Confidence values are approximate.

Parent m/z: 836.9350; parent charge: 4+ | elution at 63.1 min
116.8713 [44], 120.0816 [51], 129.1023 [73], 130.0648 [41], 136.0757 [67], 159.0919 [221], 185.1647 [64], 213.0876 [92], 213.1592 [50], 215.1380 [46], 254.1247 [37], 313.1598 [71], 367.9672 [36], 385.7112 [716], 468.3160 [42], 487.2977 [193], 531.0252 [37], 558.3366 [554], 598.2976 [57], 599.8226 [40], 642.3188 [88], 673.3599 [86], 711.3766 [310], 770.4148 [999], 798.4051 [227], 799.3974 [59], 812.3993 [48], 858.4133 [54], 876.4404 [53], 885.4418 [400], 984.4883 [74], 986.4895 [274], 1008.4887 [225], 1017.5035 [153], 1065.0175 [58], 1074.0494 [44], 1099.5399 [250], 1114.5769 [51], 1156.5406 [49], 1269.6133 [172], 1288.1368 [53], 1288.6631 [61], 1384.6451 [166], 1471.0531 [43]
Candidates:
  [Acetyl]-NRPTSISWDGLDSGKLYTLVLTDPDAPSRK, probability 85%
Elemental formula: C147H234N40O49; Monoisotopic mass: 3343.7048 Da; Precursor mass error: +1.8 ppm; Matched intensity: 86%; Cleavages seen: 16 of 29; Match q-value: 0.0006; Precursor neutral mass: 3343.711 Da; Residues whose order the peaks leave open: N1-R2, P3-S5, D9-G10, S13-T18, V20-L21, P27-K30
Ions assigned: 129.1023 y1-H2O, 136.0757 imm. Y, 159.0919 imm. W, 185.1647 internal LV-CO, 213.0876 internal DP, 213.1592 internal LV, 215.1380 internal TL, 313.1598 b2, 385.7112 y7(2+), 487.2977 y4, 558.3366 y5, 598.2976 b5, 599.8226 y11(2+), 673.3599 y6, 711.3766 b6, 770.4148 y7, 798.4051 b7, 876.4404 b16-H2O(2+), 885.4418 y8, 984.4883 b8, 986.4895 y9, 1008.4887 b18-H2O(2+), 1017.5035 b18(2+), 1065.0175 b19-H2O(2+), 1074.0494 b19(2+), 1114.5769 b20-H2O(2+), 1156.5406 b10, 1269.6133 b11, 1288.1368 b23(2+), 1384.6451 b12

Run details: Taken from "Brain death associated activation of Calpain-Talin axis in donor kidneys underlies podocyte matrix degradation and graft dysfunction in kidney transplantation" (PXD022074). The sample was sourced from Homo sapiens. Conditions of this sample: run type: fraction series; material: kidney cortex biopsy, pooled; fraction: gel slice 20. For digestion, trypsin was used. The spectra were recorded on Q Exactive HF.